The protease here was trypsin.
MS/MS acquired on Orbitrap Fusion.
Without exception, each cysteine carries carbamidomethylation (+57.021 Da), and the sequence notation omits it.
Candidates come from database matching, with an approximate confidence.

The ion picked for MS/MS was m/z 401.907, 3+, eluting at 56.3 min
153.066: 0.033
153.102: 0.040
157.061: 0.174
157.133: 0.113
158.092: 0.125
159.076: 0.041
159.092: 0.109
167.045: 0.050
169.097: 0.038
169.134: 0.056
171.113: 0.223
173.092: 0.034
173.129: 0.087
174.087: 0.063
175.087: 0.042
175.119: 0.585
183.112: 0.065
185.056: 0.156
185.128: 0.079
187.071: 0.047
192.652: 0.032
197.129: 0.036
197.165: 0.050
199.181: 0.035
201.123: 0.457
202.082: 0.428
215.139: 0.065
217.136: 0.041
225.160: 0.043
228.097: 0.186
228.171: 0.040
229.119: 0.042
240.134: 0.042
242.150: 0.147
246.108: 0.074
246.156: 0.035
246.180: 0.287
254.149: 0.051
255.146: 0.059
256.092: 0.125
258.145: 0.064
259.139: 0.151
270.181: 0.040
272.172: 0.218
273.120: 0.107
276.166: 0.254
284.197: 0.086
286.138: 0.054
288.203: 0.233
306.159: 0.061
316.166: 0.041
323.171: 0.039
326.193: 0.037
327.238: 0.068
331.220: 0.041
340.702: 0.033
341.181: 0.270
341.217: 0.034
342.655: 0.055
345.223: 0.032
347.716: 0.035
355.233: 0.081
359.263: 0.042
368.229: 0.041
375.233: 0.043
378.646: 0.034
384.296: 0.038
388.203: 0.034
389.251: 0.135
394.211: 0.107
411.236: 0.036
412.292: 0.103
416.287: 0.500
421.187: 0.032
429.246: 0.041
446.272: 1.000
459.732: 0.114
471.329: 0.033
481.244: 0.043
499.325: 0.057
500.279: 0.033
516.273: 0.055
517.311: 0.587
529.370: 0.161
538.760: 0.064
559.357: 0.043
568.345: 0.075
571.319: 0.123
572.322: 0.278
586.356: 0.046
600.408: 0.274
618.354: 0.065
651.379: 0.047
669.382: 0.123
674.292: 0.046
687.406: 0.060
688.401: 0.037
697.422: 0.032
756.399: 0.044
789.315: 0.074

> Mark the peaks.
158.092	y1-NH3
175.119	y1
225.160	b2-NH3
240.134	internal-GIS-H2O
242.150	internal-AGL
258.145	internal-GIS
259.139	y2-NH3
276.166	y2
284.197	internal-LGI
384.296	a4
388.203	y8-NH3^2+
389.251	y3
412.292	b4
429.246	y4-NH3
446.272	y4
471.329	a5
499.325	b5
500.279	y5-NH3
517.311	y5
568.345	b6-H2O
586.356	b6
618.354	y6
687.406	b7

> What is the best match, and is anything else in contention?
{"KLGISSTAGLTR": 0.99}
Likely interfering peptide: SNALGLVK (2+, m/z 401.25): b2 202.082, y2 246.180, b3 273.120, y3 359.263, y4 416.287, y5 529.370, y6 600.408